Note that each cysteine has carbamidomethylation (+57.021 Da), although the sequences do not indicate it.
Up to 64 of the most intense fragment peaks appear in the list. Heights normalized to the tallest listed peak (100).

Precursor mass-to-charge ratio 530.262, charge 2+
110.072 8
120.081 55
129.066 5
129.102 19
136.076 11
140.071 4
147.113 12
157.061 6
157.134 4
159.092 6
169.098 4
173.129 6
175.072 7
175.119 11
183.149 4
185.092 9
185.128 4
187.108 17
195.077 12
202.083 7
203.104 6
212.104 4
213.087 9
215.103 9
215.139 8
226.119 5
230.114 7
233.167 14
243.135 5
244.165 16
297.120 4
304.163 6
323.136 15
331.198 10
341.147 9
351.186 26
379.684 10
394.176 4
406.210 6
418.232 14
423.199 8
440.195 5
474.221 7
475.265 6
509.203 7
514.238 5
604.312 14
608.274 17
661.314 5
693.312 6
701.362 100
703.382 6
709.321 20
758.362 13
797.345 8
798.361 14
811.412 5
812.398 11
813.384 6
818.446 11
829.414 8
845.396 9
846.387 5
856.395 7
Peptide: ETQPWSSPK (secure)
Molecular formula: C47H70N12O16
Cleavages seen: 7 of 8
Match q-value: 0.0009
Protein match: Neurofibromin (Nf1, Q04690)
Location: 2492-2500
Taxon: Mus musculus
Order taken from the database: E1-T2
What each peak is:
701.362	y6
351.186	y6 2+
129.102	y1-H2O
244.165	y2
418.232	y4
604.312	y5
147.113	y1
812.398	y7-NH3
331.198	y3
213.087	b2-H2O
341.147	b3-H2O
829.414	y7
159.092	imm. W
203.104	a2
406.210	y7-H2O 2+
811.412	y7-H2O

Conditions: The sample material stems from Mus musculus. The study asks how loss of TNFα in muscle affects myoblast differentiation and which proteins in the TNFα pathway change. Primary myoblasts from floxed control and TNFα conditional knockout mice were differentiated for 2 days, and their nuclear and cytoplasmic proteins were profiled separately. Experimental condition: material: primary myoblasts; genotype: floxed control (Tnf flox); time: 2 days differentiation; extract: nuclear protein fraction. Proteolysis was carried out with trypsin. Spectra from Orbitrap Exploris 480, fragmentation method HCD.